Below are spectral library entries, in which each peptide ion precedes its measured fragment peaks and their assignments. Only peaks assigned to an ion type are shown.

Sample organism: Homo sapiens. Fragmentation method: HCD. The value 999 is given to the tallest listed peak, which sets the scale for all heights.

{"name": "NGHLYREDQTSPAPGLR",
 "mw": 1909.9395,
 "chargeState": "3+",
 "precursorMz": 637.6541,
 "mass": [110.071,136.075,141.102,144.076,169.097,175.118,195.087,223.154,251.149,291.118,292.102,305.685,309.129,422.213,425.251,442.276,484.714,493.227,513.313,548.743,557.255,564.240,580.632,598.772,599.270,607.780,610.365,631.652,631.975,642.287,663.837,697.396,745.370,798.443,801.914,909.479,926.499,985.442],
 "ab": [683,82,101,56,131,272,79,77,74,164,87,195,298,77,126,381,65,163,118,75,199,78,270,74,76,97,999,95,95,106,69,290,526,132,691,66,133,65],
 "annotation": ["imm(H)","imm(Y)","internal PA-CO","a2","internal PA","y1","internal GH","internal HL-CO","internal HL","b3-H2O","b3-NH3","y6++","b3","b4","y4-NH3","y4","b8-NH3++","b8++","y5","b9-NH3++","b9++","internal YRED","y15+++","b10-H2O++","b10-NH3++","b10++","y6","precursor-H2O+++","precursor-NH3+++","b11-H2O++","y12++","y7","y13++","y8","y14++","y9-NH3","y9","b8"]}
Certainty: near certain

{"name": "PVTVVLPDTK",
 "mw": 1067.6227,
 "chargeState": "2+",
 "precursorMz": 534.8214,
 "mass": [129.103,147.113,169.134,197.129,201.124,213.088,230.151,248.161,280.167,298.177,300.194,314.136,379.235,397.245,442.234,460.242,496.314,573.328,672.396,771.468,872.510,971.582],
 "ab": [179,40,999,416,63,40,50,480,52,240,104,44,89,64,71,840,58,283,390,157,746,87],
 "annotation": ["y1-H2O","y1","a2","b2","internal VT","internal PD","y2-H2O","y2","b3-H2O","b3","internal VTV","internal PDT","b4-H2O","b4","y4-H2O","y4","b5","y5","y6","y7","y8","y9"]}
Certainty: near certain